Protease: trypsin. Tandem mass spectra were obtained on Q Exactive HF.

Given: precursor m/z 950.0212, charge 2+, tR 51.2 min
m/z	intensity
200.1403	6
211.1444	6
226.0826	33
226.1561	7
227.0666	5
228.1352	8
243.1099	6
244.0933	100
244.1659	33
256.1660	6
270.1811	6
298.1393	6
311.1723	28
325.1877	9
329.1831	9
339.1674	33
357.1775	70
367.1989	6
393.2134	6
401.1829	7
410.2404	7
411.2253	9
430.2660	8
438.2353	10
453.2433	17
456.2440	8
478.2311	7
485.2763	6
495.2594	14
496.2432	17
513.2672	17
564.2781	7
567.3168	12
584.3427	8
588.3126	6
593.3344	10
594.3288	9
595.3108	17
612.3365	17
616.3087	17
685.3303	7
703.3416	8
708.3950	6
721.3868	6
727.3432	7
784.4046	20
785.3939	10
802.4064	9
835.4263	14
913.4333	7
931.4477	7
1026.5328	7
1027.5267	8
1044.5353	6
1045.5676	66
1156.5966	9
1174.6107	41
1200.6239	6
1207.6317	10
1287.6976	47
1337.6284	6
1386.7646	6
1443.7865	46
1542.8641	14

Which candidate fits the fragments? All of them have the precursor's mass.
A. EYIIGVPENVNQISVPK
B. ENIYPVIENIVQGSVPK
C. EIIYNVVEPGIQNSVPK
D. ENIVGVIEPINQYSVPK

Final answer: D, ENIVGVIEPINQYSVPK. Totals of matched b and y ions: 2 for A, 5 for B, 2 for C and 16 for D.

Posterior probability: 0.99
Matched peaks: internal-NI-CO = 200.1403, internal-PI = 211.1444, b2-H2O = 226.0826, y2-H2O = 226.1561, b2-NH3 = 227.0666, internal-NI = 228.1352, internal-NQ = 243.1099, b2 = 244.0933, y2 = 244.1659, internal-VGV = 256.1660, internal-IVG = 270.1811, internal-PIN = 325.1877, a3 = 329.1831, b3-H2O = 339.1674, b3 = 357.1775, y4 = 430.2660, b4-H2O = 438.2353, internal-PINQ = 453.2433, b4 = 456.2440, internal-QYSV = 478.2311, a5 = 485.2763, b5-H2O = 495.2594, b5-NH3 = 496.2432, b5 = 513.2672, a6 = 584.3427, y5 = 593.3344, b6-H2O = 594.3288, b6-NH3 = 595.3108, b6 = 612.3365, internal-PINQY = 616.3087, internal-PINQYS = 703.3416, b7-NH3 = 708.3950, y6 = 721.3868, y7 = 835.4263, y9 = 1045.5676, y10-H2O = 1156.5966, y10 = 1174.6107, y11 = 1287.6976, y12 = 1386.7646, y13 = 1443.7865, y14 = 1542.8641